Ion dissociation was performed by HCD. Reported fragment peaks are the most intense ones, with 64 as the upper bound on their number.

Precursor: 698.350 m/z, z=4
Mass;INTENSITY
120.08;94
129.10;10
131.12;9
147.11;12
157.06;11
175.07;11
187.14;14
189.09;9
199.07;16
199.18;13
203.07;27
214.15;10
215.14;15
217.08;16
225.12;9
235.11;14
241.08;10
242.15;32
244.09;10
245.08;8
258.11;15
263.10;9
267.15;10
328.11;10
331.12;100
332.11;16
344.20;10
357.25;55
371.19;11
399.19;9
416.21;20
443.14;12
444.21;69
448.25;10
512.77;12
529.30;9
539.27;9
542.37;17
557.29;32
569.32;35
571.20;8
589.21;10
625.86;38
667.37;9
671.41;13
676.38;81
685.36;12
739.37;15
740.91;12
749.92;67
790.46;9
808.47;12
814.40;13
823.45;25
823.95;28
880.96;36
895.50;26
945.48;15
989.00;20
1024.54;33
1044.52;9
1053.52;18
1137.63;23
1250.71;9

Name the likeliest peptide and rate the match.
SDQILQESEDFFTLIESHEGKPLK
Certainty: confident, 99%
Lower-ranked matches: none close

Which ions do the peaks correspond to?
120.08 imm F, 129.10 y_1-H2O, 147.11 y_1, 175.07 a_2, 187.14 int. TL-CO, 189.09 int. ES-CO, 199.07 int. ES-H2O, 203.07 b_2, 214.15 int. QI-CO, 215.14 int. TL, 217.08 int. ES, 235.11 int. DF-CO, 242.15 int. QI, 244.09 int. DQ, 245.08 int. ED, 258.11 int. QE, 263.10 int. DF, 331.12 b_3, 332.11 int. SED, 357.25 y_3, 371.19 int. LQE, 416.21 a_4, 444.21 b_4, 448.25 y_8^2, 512.77 y_9^2, 529.30 a_5, 542.37 y_5, 557.29 b_5, 569.32 y_10^2, 625.86 y_11^2, 667.37 y_12-H2O^2, 671.41 y_6, 676.38 y_12^2, 740.91 y_13-H2O^2, 749.92 y_13^2, 790.46 y_7-H2O, 808.47 y_7, 814.40 b_7, 823.45 y_14^2, 823.95 y_14^2 M+1, 880.96 y_15^2, 895.50 y_8, 945.48 y_16^2, 989.00 y_17^2, 1024.54 y_9, 1044.52 y_18-H2O^2, 1053.52 y_18^2, 1137.63 y_10, 1250.71 y_11

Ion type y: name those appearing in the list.
y1, y3, y5, y6, y7, y8, y9, y10, y11, y12, y13, y14, y15, y16, y17 and y18.

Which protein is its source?
Golgi reassembly-stacking protein 1 (GORASP1, Q9BQQ3), residues 139 to 162.

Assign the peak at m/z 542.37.
That peak, m/z 542.37, is y_5: the last 5 residues (GKPLK), charge 1+.